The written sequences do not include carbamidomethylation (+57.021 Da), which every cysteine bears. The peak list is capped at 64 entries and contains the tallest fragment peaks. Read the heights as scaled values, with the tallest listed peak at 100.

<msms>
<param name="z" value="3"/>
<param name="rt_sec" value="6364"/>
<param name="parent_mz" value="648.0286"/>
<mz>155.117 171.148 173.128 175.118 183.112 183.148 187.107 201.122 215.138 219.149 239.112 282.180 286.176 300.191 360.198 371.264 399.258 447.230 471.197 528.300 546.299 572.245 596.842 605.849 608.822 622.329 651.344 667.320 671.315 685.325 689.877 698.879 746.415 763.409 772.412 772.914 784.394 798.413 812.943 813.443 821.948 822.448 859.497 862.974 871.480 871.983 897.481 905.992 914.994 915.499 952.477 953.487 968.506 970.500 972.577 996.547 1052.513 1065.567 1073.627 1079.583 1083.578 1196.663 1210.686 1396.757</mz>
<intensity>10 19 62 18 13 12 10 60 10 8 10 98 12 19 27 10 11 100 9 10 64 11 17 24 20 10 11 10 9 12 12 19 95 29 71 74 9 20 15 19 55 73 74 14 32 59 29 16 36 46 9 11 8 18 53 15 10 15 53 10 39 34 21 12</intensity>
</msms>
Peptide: LSVVFGEHTLLVTVSGQR
Assignment confidence: 99%
PTMs: none
Chemical formula: C87H144N24O26
Calculated monoisotopic mass: 1941.0684 Da
Error: -2.3 ppm
Bond coverage: 14 of 17
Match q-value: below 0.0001
Measured neutral mass: 1941.064 Da
Order taken from the database: G6-E7, V12-T13, G16-Q17
Peaks accounted for: y1 (175.118), y3 (360.198), y4 (447.230), y5 (546.299), y7 (746.415), y8 (859.497), y9 (972.577), y10 (1073.627), y11 (1210.686), y11^2 (605.849), y13^2 (698.879), y14^2 (772.412), y15^2 (821.948), y16^2 (871.480), y17^2 (914.994), b2 (201.122), b3 (300.191), b4 (399.258), b9 (970.500), b10 (1083.578), b11 (1196.663), y11-18^2 (596.842), y14-18^2 (763.409), y15-18^2 (812.943), y16-17^2 (862.974), y17-18^2 (905.992), b2-18 (183.112), b3-18 (282.180), b9-18 (952.477), b10-18 (1065.567), a2 (173.128), a4 (371.264), internal-SV (187.107), internal-TL (215.138), internal-HT (239.112), internal-SVV (286.176), internal-FGEH (471.197), y14^2 isotope (772.914), y15-18^2 isotope (813.443), y15^2 isotope (822.448), y16^2 isotope (871.983), y17^2 isotope (915.499)

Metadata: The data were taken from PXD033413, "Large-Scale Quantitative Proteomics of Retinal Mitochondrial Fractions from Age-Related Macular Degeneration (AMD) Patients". Species of origin: Homo sapiens. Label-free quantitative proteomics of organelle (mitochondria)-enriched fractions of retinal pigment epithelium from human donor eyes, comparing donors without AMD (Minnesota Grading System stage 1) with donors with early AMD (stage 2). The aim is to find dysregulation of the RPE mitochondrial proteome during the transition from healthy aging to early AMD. Sample details: material: retinal pigment epithelium, organelle-enriched fraction; clinical group: no AMD (Minnesota Grading System stage 1). Digestion: trypsin. Run on Orbitrap Fusion Lumos.